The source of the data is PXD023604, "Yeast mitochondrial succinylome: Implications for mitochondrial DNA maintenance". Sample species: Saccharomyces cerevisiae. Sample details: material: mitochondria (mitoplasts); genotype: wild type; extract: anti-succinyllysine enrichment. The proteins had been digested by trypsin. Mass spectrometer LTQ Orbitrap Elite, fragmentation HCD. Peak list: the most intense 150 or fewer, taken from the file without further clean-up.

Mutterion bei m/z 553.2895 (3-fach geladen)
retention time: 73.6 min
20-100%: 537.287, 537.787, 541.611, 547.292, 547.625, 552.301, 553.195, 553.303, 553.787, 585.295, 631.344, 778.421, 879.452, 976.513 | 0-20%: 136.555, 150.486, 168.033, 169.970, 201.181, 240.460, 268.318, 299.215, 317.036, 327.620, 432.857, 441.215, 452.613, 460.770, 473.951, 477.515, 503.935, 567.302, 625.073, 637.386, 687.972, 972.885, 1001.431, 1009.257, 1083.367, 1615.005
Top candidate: KAEQQPPTFK(succ)EVR (0.90)
Modifications: succinylation on K10
Molecular formula: C73H116N20O24
Matched intensity: 35%
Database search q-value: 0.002
Protein: Holocytochrome-c synthase (CYC3, P06182)
Protein positions: 203-215
Taxon: Saccharomyces cerevisiae
Measured neutral mass: 1656.847 Da
Peak annotations: 537.287 = y8^2+; 537.787 = y8^2+ 13C; 547.292 = precursor-H2O^3+; 547.625 = precursor-H2O^3+ 13C; 585.295 = b5; 631.344 = y4; 778.421 = y5; 879.452 = y6; 976.513 = y7